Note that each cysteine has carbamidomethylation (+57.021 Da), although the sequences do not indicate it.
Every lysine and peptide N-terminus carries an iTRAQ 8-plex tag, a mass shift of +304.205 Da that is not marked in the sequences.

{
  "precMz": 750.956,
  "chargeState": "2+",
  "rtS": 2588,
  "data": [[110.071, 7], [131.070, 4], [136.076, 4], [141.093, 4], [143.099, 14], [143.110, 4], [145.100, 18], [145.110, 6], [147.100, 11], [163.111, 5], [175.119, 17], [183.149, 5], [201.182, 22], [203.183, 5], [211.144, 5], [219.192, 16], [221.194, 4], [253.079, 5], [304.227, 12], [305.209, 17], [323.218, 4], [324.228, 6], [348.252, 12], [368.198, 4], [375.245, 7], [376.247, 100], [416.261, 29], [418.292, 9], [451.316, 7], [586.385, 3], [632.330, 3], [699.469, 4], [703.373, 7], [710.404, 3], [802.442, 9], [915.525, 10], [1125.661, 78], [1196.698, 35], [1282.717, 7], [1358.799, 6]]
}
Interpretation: APILVATDVAAR, probability 0.99
Modified residues: only the fixed ones
Elemental formula: C60[13C]7H117N18[15N]O19
Bonds covered: 7 of 11
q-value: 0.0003
Observed mass: 1499.897 Da
Labelled peaks: 175.119 y1; 416.261 y4; 632.330 y6; 703.373 y7; 802.442 y8; 915.525 y9; 1125.661 y11; 376.247 b1; 586.385 b3; 699.469 b4; 348.252 a1; 183.149 PI-CO internal; 211.144 PI internal; 324.228 PIL internal

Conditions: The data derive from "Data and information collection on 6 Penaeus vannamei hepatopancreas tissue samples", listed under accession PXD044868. Material from Penaeus vannamei was analysed. Shrimp (Penaeus vannamei) were injected with dsRNA against interferon regulatory factor (PvIRF) or control EGFP dsRNA, then infected with white spot syndrome virus 12 h later. Hepatopancreas was collected 12 h after infection, pooled into three subgroups per group, and profiled by iTRAQ quantitative proteomics. Experimental condition: material: hepatopancreas; treatment: white spot syndrome virus infection; time: 12 h post infection. Protease used: trypsin. Data were collected on Q Exactive HF.